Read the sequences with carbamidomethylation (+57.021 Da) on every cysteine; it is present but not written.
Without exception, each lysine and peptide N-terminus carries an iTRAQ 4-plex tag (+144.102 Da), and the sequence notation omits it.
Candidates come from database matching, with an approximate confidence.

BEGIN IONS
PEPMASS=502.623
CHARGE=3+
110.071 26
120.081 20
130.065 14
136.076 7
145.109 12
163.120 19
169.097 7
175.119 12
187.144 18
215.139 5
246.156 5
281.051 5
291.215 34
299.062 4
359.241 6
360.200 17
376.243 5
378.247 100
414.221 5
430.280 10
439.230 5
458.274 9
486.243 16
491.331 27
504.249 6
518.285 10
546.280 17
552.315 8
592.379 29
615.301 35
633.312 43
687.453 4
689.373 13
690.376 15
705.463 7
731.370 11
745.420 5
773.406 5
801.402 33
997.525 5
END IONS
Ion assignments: y1+ at 291.215, y2+ at 378.247, y3+ at 491.331, y4+ at 592.379, y5+ at 705.463, b2+ at 360.200, b3+ at 546.280, b4+ at 633.312, b6+ at 801.402, y5-H2O+ at 687.453, b4-H2O+ at 615.301, b8-H2O+ at 997.525, a3+ at 518.285, a6+ at 773.406, internal PA at 169.097, internal LT-CO at 187.144, internal LT at 215.139, whole tag at 145.109
Best match: SQWSPALTISK - high, 99%
Modifications: only the fixed ones
Intensity explained: 64%
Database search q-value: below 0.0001
Precursor neutral mass: 1504.847 Da
Order taken from the database: S1-Q2, P5-A6

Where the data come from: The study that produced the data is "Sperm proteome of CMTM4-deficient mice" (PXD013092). The sample originates from Mus musculus. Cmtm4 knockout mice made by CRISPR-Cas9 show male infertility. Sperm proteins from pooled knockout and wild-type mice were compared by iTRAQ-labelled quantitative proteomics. Conditions of this sample: material: sperm; itraq mix: Cmtm4 knockout and wild type. Proteins were subjected to digestion with trypsin. Tandem mass spectra were obtained on Q Exactive.